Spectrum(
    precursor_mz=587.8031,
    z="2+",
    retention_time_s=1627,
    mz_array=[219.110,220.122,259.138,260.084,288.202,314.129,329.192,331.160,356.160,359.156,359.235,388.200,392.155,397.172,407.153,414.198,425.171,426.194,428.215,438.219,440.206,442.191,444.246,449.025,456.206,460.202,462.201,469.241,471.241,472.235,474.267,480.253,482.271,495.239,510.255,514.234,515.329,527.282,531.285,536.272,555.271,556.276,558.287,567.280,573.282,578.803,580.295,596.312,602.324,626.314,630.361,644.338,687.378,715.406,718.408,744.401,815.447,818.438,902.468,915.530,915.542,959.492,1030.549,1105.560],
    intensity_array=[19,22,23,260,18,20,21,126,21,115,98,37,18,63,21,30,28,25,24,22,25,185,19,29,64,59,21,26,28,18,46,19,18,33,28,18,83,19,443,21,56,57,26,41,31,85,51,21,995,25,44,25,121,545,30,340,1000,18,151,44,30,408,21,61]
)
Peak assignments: 288.202 = y2; 359.235 = y3; 474.267 = y4; 531.285 = y5; 602.324 = y6; 715.406 = y7; 915.530 = y9; 1030.549 = y10; 260.084 = b3; 359.156 = b4; 460.202 = b5; 573.282 = b6; 442.191 = b5-H2O; 555.271 = b6-H2O; 626.314 = b7-H2O; 331.160 = a4; 578.803 = parent-H2O²⁺
Shortlist:
  SGDVTIAGDALR (prob. 0.99)
Formula: C48H83N15O19 | Calculated monoisotopic mass: 1173.5990 Da | Backbone bonds with an ion: 9 of 11 | Termini: one end was not made by the enzyme | Residues whose order the peaks leave open: S1-G2, L11-R12

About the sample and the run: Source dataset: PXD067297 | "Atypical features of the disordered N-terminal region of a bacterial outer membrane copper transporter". Origin (species): Caulobacter vibrioides NA1000. Sample conditions: strain: NA1000; medium: PYE. Proteolysis was carried out with trypsin. The mass spectrometer was timsTOF Pro.